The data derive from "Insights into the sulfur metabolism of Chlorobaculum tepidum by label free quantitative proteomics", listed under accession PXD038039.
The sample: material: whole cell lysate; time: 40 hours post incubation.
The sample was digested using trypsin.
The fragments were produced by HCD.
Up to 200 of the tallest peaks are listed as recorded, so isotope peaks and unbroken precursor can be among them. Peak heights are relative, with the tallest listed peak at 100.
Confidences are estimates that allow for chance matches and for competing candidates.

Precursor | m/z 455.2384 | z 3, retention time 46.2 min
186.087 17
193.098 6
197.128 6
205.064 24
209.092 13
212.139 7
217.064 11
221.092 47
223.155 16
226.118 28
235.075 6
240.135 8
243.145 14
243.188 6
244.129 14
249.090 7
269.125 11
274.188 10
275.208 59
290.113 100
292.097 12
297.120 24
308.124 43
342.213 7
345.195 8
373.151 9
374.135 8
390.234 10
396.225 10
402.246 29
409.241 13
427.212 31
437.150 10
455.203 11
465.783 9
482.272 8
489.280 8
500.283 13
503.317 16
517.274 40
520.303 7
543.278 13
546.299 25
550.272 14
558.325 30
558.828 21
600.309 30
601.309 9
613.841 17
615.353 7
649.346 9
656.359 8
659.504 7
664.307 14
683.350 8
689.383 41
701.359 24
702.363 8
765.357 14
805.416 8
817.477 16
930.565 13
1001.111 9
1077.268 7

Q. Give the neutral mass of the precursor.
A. The expression (m/z − 1.00728) × 3 evaluates to 1362.693 Da.

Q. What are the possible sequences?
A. NKVGTVTM[Oxidation]DQVR
Chance of being right: 99%

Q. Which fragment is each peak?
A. 274.188: y2; 402.246: y3; 517.274: y4; 664.307: y5; 765.357: y6; 243.145: b2; 342.213: b3; 500.283: b5; 600.309: y5-CH4SO; 701.359: y6-CH4SO; 226.118: b2-NH3; 482.272: b5-H2O; 601.309: y5-CH4SO 13C; 702.363: y6-CH4SO 13C
Probably co-isolated: M[Oxidation]TGQLKGELDKK (3+), giving 249.090: b2; 275.208: y2; 390.234: y3; 503.317: y4; 689.383: y6; 817.477: y7; 930.565: y8